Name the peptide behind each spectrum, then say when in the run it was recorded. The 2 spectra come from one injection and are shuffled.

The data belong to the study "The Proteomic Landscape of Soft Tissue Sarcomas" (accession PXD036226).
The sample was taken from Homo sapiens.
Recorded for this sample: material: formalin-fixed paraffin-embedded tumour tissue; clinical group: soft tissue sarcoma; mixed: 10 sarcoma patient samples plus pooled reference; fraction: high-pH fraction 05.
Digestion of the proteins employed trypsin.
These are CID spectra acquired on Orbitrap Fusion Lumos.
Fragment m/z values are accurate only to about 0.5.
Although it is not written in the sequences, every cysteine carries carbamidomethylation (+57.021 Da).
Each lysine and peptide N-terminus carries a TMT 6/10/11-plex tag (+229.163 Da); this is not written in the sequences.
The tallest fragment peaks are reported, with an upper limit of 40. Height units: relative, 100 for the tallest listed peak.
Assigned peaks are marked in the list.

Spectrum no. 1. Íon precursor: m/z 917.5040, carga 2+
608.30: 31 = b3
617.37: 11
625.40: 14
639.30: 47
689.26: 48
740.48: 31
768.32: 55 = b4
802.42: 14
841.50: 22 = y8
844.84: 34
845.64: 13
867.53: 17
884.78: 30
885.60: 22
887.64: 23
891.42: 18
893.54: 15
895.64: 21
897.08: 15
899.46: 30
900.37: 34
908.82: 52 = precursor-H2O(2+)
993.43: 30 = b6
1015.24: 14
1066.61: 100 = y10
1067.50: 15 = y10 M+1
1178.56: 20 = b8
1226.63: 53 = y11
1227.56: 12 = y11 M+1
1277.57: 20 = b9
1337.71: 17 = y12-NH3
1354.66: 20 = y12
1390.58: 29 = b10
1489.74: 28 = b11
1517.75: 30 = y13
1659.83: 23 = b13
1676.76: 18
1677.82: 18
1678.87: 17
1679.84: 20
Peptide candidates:
  SYQCPQGQVIVAVR, 99%
RT: 56.5 min

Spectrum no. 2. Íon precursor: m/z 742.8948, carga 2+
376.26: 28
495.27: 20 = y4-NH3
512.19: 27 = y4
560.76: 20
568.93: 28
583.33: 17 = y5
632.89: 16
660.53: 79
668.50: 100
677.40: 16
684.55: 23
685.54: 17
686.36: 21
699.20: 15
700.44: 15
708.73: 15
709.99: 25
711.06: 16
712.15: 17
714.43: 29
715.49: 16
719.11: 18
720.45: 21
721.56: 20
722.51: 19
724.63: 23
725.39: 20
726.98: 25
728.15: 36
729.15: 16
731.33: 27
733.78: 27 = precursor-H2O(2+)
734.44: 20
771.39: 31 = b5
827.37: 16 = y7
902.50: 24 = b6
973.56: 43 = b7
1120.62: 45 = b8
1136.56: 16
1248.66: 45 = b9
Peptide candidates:
  ITDVIMAFQAM(+15.99), 99%
RT: 130.3 min